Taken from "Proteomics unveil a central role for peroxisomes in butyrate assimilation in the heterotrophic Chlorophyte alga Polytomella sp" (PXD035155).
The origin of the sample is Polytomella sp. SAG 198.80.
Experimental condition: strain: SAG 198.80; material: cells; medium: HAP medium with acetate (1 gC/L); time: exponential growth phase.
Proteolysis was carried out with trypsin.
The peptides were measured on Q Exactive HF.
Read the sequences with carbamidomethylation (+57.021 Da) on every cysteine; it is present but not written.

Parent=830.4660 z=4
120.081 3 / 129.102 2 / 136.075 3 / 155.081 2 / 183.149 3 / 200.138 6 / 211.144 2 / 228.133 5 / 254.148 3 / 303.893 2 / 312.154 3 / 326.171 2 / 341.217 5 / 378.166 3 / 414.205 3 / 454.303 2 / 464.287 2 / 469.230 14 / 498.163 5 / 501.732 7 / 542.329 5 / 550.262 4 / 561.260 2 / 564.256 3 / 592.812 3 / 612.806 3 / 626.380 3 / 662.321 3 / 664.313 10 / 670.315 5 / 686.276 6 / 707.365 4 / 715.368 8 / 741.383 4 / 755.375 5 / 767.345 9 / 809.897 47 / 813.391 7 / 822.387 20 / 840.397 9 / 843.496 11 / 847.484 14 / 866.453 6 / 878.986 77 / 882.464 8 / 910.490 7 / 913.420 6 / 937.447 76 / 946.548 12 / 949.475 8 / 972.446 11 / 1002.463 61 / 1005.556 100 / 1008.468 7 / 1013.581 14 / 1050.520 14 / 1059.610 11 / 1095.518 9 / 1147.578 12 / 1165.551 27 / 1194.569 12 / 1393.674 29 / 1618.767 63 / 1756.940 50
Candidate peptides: {"NILLATGSEVTPLPGVPVDEEKIVSSTGALALK": "90%"}
Formula: C148H252N36O49
Precursor error: +0.5 ppm
Protein match: Dihydrolipoyl dehydrogenase (PPAR00522_LOCUS5763, A0A6U0UY25)
Protein positions: 175-207
Order not shown by the fragments: N1-I2, A5-T6, G7-L13, P14-V16, P17-I23, S25-K33
Annotated peaks:
129.102  y1-H2O
200.138  a2
228.133  b2
254.148  int PGV
312.154  int PVD
341.217  b3
454.303  b4
464.287  int PLPGV
626.380  b6
847.484  y9
878.986  y17++
882.464  b9-NH3
946.548  y10
1005.556  y20++
1756.940  y17